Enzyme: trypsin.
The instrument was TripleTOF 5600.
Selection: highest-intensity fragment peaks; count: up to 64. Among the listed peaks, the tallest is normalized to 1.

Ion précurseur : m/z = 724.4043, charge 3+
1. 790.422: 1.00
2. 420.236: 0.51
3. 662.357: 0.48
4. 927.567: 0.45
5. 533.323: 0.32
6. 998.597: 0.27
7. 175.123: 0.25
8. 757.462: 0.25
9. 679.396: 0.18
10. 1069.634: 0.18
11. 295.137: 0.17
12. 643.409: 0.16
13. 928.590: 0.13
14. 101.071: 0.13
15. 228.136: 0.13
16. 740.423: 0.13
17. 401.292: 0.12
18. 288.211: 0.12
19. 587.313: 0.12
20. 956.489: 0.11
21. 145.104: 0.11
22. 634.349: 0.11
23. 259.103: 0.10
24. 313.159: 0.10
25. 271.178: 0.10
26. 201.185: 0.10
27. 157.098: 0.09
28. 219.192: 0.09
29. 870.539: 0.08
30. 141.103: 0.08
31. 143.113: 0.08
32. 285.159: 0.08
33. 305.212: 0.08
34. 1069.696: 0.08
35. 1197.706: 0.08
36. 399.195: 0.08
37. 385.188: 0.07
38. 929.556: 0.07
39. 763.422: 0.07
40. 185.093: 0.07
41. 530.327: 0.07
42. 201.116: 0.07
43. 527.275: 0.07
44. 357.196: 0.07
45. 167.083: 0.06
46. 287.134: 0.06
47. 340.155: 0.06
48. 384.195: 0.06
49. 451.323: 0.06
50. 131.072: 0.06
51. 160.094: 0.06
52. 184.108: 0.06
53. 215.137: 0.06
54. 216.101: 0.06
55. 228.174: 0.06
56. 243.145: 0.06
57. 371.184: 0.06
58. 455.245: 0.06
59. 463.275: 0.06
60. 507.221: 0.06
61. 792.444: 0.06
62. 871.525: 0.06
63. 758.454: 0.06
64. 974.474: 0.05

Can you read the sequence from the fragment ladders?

At charge 3+, a precursor m/z of 724.4043 gives a neutral mass of 2170.191 Da.

In the y series, reading runs from the C-terminus and begins at water plus a proton (19.018):
y? 401.292: +382.274 = a stretch that the mass alone does not identify
y? 530.327: +129.035 = E
y? 643.409: +113.082 = L/I
y? 757.462: +114.053 = N
y? 870.539: +113.077 = L/I
y? 927.567: +57.028 = G
y? 998.597: +71.030 = A
y? 1069.634: +71.037 = A
y? 1197.706: +128.072 = Q
From the final y ion to the whole peptide (MH+): 973.49 = a stretch that the mass alone does not identify

Here is the b series, read from the N-terminus and starting from a proton (1.007):
b1 420.236: +419.229 = D with the terminal +304.21
b2 533.323: +113.087 = L/I
b3 662.357: +129.034 = E
b4 790.422: +128.065 = Q

Between the cleavages of b 790.422 and y 1197.706, by the precursor mass: 184.08 = a gap, perhaps P + S

Partial sequence: [+304.2054]-DLEQ(184.08 Da)QAAGLNLE(382.274 Da). Any L could be I.

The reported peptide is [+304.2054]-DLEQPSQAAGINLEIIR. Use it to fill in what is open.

Gap 184.08 -> PS (184.085)
Gap 382.274 -> IIR (382.269)
Calculated mass 2170.190 Da; observed 2170.191 Da.

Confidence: high, 99%
Ions assigned:
790.422: b4
420.236: b1
662.357: b3
927.567: y8
533.323: b2
998.597: y9
757.462: y6
1069.634: y10
643.409: y5
101.071: immonium Q
740.423: y6-NH3
401.292: y3
956.489: b6-H2O
634.349: y12-NH3++
271.178: y2-NH3
157.098: internal-PS-CO
870.539: y7
305.212: intact tag
1197.706: y11
185.093: internal-PS
530.327: y4
167.083: internal-PS-H2O
287.134: internal-SQA